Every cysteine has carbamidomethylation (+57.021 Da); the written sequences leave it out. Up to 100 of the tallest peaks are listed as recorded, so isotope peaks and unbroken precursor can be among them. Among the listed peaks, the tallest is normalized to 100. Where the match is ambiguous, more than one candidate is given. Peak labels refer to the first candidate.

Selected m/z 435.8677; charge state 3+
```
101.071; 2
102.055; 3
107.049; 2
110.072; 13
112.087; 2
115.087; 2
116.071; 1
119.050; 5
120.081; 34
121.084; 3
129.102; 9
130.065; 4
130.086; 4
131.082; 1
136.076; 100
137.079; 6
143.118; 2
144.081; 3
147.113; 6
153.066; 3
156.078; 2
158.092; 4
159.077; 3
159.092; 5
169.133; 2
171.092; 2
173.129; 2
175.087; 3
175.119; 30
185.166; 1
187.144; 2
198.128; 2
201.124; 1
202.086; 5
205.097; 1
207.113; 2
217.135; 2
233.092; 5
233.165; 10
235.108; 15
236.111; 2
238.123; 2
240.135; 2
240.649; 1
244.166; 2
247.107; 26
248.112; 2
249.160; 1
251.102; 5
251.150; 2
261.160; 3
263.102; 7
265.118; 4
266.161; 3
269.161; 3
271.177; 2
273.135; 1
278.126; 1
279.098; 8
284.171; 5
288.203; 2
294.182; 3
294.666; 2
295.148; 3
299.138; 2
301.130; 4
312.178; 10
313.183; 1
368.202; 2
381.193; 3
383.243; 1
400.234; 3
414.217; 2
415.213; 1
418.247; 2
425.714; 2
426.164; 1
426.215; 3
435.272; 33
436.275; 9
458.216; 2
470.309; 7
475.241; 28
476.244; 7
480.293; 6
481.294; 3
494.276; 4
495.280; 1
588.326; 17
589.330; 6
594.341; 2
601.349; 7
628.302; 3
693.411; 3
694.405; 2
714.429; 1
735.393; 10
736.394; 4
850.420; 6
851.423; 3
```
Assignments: 175.119 y1 | 312.178 y2 | 475.241 y3 | 238.123 y3++ | 588.326 y4 | 294.666 y4++ | 735.393 y5 | 368.202 y5++ | 850.420 y6 | 425.714 y6++ | 158.092 y1-NH3 | 295.148 y2-NH3 | 458.216 y3-NH3 | 102.055 a1 | 265.118 a2 | 233.165 int. FL-CO | 235.108 int. DF-CO | 251.102 int. YD-CO | 261.160 int. FL | 263.102 int. DF | 273.135 int. YH-CO | 279.098 int. YD | 301.130 int. YH | 426.164 int. YDF | 110.072 imm(H) | 112.087 imm(R-NH3) | 120.081 imm(F) | 136.076 imm(Y) | 121.084 imm(F) 13C | 137.079 imm(Y) 13C | 236.111 int. DF-CO 13C | 313.183 y2 13C | 476.244 y3 13C | 589.330 y4 13C | 736.394 y5 13C | 851.423 y6 13C
Call: EYYDFLYHR (confidence 99%)
Elemental formula: C63H80N14O17
Theoretical neutral mass: 1304.5826 Da
Precursor mass error: -1.0 ppm
Share of listed intensity explained: 60%
Backbone bonds with an ion: 6 of 8
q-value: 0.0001
From protein: ubiquitinyl hydrolase 1 (NCU03797, Q1K7H3)
Residues: 846-854
Protein's organism: Neurospora crassa
Neutral mass: 1304.581 Da
Order not shown by the fragments: E1-Y3

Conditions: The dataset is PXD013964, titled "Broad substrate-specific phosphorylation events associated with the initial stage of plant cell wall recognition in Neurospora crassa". Biological source: Neurospora crassa. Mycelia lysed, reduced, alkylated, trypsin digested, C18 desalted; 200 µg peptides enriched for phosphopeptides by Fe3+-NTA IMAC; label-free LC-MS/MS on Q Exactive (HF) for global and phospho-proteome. Sample details: strain: FGSC 2489; genotype: wild type; medium: Vogel's salts, pre-grown on 2% sucrose; treatment: glucomannodextrins; dose: 2 mM; time: 2 minute. Protease for the digest: trypsin.